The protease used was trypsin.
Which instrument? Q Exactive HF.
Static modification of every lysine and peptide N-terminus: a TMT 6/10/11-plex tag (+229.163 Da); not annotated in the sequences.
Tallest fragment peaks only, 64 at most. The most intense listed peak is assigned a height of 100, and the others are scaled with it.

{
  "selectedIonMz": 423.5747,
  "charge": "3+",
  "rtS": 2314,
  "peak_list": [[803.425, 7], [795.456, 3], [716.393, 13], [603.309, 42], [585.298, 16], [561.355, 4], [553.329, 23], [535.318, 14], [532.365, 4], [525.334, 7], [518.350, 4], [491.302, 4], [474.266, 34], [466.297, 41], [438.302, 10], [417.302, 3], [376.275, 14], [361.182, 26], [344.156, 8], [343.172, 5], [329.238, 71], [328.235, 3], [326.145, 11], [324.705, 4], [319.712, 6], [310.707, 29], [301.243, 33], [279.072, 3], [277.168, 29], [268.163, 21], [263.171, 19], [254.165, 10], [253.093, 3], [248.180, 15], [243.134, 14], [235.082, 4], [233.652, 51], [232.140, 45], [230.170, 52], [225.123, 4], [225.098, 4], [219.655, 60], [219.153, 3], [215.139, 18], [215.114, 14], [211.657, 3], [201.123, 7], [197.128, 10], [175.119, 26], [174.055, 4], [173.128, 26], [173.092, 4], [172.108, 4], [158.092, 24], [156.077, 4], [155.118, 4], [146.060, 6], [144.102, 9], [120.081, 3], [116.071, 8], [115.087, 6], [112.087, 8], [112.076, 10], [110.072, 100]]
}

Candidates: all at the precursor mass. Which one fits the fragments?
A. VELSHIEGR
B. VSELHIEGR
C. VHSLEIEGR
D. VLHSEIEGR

Answer: C
The number of matched b and y ions is 6 for A, 6 for B, 13 for C and 7 for D.

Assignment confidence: 99%
Assigned peaks:
mz,ion
110.072,immonium H
112.087,immonium R-NH3
158.092,y1-NH3+
173.128,int(SL-CO)
175.119,y1+
201.123,int(SL)
215.114,y2-NH3+
215.139,int(LE-CO)
225.098,int(HS)
225.123,int(LE-H2O)
230.170,cleaved tag
232.140,y2+
233.652,b2++
243.134,int(LE)
268.163,b3-H2O++
277.168,b3++
301.243,a1+
324.705,b4-H2O++
329.238,b1+
343.172,y3-H2O+
344.156,y3-NH3+
361.182,y3+
438.302,a2+
466.297,b2+
474.266,y4+
525.334,a3+
535.318,b3-H2O+
553.329,b3+
585.298,y5-H2O+
603.309,y5+
716.393,y6+
795.456,b5+
803.425,y7+